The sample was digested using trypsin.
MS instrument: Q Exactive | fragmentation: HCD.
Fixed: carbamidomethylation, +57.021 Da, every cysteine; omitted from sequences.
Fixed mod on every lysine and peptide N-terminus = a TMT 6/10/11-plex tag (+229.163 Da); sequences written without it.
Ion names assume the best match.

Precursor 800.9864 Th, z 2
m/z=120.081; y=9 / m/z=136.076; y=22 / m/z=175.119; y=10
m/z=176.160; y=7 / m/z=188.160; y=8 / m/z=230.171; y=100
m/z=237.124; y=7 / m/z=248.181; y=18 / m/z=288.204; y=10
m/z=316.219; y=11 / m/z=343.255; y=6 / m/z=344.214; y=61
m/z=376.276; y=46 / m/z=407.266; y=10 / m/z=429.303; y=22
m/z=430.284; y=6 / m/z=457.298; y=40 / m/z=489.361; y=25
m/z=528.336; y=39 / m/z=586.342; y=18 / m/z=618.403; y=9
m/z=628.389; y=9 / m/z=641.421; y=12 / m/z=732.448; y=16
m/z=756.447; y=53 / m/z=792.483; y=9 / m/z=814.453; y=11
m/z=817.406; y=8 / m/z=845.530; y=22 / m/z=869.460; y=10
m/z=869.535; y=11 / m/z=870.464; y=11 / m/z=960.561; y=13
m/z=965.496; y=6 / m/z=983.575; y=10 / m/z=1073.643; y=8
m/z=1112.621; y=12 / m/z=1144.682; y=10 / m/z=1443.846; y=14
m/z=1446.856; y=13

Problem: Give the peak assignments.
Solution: 376.276 (y1 +K), 489.361 (y2 +L), 618.403 (y3 +E), 732.448 (y4 +N), 845.530 (y5 +I), 960.561 (y6 +D), 1073.643 (y7 +L), 1144.682 (y8 +A), 344.214 (b1 +N), 457.298 (b2 +L), 528.336 (b3 +A), 641.421 (b4 +L), 756.447 (b5 +D), 869.535 (b6 +I), 983.575 (b7 +N), 1112.621 (b8 +E), 316.219 (a1), 429.303 (a2), 792.483 (p-NH3++), 230.171 (tag ion)

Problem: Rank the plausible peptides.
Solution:
1. NLALDINELK 0.99